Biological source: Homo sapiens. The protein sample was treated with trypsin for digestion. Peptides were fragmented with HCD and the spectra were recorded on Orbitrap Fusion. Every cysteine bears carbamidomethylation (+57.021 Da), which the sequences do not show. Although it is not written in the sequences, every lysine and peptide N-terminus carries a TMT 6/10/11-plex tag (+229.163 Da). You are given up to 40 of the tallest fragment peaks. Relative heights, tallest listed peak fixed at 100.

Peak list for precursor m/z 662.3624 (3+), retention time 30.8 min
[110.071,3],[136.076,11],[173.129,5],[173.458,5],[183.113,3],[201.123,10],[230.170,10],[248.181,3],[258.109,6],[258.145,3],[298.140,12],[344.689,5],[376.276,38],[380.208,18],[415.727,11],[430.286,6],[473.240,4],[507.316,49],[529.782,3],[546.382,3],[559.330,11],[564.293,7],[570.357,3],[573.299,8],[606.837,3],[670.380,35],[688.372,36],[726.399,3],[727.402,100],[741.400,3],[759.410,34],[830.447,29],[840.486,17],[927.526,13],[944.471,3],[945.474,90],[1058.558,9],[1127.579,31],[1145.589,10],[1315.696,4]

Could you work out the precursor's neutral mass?
1984.065 Da, where the mass equals 3 times (m/z − 1.00728).

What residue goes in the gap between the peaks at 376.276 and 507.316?
Spacing 131.040 -> methionine (M), residue mass 131.040.

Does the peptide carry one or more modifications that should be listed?
No modification to report.

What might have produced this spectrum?
TVEEAADLSLGYMK (99%)

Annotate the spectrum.
727.402 -> y4; 945.474 -> b7; 507.316 -> y2; 376.276 -> y1; 688.372 -> b4; 670.380 -> y3; 759.410 -> b5; 1127.579 -> b9-H2O; 830.447 -> b6; 840.486 -> y5; 927.526 -> y6; 136.076 -> Imm-Y; 559.330 -> b3; 201.123 -> LS internal; 1145.589 -> b9; 230.170 -> intact tag; 1058.558 -> b8; 430.286 -> b2; 258.109 -> AAD internal; 173.129 -> LS-CO internal; 1315.696 -> b11; 183.113 -> LS-H2O internal; 741.400 -> b5-H2O; 258.145 -> SLG internal

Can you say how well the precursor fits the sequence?
m/z calculated: 662.3604. Resulting error: +3.1 ppm.

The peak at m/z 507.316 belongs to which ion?
The m/z 507.316 peak is y2, meaning the last 2 residues (MK), charge 1+.

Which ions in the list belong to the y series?
y1, y2, y3, y4, y5 and y6.